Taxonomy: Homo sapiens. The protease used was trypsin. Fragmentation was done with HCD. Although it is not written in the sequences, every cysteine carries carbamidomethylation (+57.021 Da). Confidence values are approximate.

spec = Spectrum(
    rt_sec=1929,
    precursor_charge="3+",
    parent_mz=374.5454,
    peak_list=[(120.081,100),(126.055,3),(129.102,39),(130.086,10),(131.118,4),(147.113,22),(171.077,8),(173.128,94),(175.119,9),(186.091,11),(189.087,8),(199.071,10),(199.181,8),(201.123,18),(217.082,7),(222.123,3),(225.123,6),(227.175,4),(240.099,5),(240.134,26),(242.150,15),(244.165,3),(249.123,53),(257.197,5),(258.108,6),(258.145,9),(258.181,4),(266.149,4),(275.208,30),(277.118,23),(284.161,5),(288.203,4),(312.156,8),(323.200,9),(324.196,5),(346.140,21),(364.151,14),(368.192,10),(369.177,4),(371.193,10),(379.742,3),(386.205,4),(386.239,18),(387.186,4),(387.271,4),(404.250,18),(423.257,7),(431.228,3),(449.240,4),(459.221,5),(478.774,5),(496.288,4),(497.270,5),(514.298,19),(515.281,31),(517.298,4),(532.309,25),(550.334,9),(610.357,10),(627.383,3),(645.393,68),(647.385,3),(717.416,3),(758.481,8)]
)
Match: FESILQEKK [confident]
Theoretical neutral mass: 1120.6128 Da | Mass error: +1.4 ppm | Source protein: E3 ISG15--protein ligase HERC5 (HERC5, Q9UII4) | Position in protein: 131-139 | Organism: Homo sapiens | Measured neutral mass: 1120.614 Da | Residues whose order the peaks leave open: F1-E2
Fragment matches:
ion	m/z
F immonium	120.081
int. SI-CO	173.128
y5	645.393
a2	249.123
y1-H2O	129.102
y4-NH3	515.281
y2	275.208
y4	532.309
b2	277.118
y1	147.113
b3-H2O	346.140
y4-H2O	514.298
y3	404.250
y3-H2O	386.239
int. SI	201.123
int. LQ	242.150
b3	364.151
y1-NH3	130.086
int. ES-H2O	199.071
int. QEK-H2O	368.192
int. LQE	371.193
y5++	323.200
y4-NH3++	258.145
y6	758.481
int. ES-CO	189.087
int. IL-CO	199.181
int. ES	217.082
y7++	423.257
int. QE	258.108
y8-H2O++	478.774
y2-H2O	257.197
int. QE-H2O	240.099
b4-H2O	459.221
int. QEK	386.205
int. IL	227.175
y2-NH3	258.181
y5-H2O	627.383
y6++	379.742